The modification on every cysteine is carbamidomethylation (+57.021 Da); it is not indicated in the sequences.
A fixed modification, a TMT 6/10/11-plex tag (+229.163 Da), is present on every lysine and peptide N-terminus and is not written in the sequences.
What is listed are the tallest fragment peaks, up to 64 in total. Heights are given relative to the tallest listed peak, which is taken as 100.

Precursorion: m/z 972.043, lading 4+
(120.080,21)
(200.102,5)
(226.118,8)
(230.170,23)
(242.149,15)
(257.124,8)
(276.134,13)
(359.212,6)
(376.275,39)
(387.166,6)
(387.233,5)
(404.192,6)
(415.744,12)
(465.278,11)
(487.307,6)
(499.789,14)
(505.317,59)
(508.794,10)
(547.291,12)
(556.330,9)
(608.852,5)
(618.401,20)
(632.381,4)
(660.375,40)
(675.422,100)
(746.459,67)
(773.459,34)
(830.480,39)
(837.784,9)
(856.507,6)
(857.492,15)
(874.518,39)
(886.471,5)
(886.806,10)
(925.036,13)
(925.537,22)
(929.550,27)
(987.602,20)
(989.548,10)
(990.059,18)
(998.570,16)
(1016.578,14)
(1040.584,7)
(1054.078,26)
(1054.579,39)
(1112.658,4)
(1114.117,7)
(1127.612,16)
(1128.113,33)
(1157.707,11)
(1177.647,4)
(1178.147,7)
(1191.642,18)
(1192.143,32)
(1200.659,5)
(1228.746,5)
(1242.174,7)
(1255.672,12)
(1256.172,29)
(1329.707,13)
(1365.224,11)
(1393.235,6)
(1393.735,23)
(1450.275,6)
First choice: ETSIIGVSLSSSTKEEFQQFAGLLQAGIEK
Match confidence: 99%
Calculated monoisotopic mass: 3884.1391 Da | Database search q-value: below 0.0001 | Protein: Quinone oxidoreductase (Cryz, P47199) | Species: Mus musculus | Measured neutral mass: 3884.143 Da | Residues the ladder does not order: T2-S3, L9-K14
Peak assignments: y1 = 376.28; y2 = 505.32; y3 = 618.40; y4 = 675.42; y5 = 746.46; y6 = 874.52; y7 = 987.60; y9 = 1157.71; y10 = 1228.75; b1 = 359.21; b3 = 547.29; b4 = 660.38; b5 = 773.46; b6 = 830.48; b7 = 929.55; b8 = 1016.58; b14^2 = 925.04; b15^2 = 989.55; b16^2 = 1054.08; b17^2 = 1127.61; b18^2 = 1191.64; b19^2 = 1255.67; b22^2 = 1393.24; y2-H2O = 487.31; y6-H2O = 856.51; y6-NH3 = 857.49; b8-H2O = 998.57; a4 = 632.38; internal-QA = 200.10; internal-LQ = 242.15; internal-QQ = 257.12; internal-FQ = 276.13; internal-FQQ = 404.19; immonium F = 120.08; tag ion = 230.17; b14^2 M+1 = 925.54; b16^2 M+1 = 1054.58; b17^2 M+1 = 1128.11; b18^2 M+1 = 1192.14; b19^2 M+1 = 1256.17

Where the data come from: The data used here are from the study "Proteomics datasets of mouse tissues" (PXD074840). Species of origin: Mus musculus. Tissue lysis in RIPA, acetone precipitation, trypsin digestion, TMT11plex labelling, ZIC-HILIC glycopeptide enrichment; Vanquish Neo nanoLC, Orbitrap Exploris 240, DDA stepped HCD. Sample details: strain: C57BL/6N; sex: male and female mixed in TMT set. Proteins were cut into peptides with trypsin. For these measurements the instrument was Orbitrap Exploris 240 and fragmentation was done by HCD.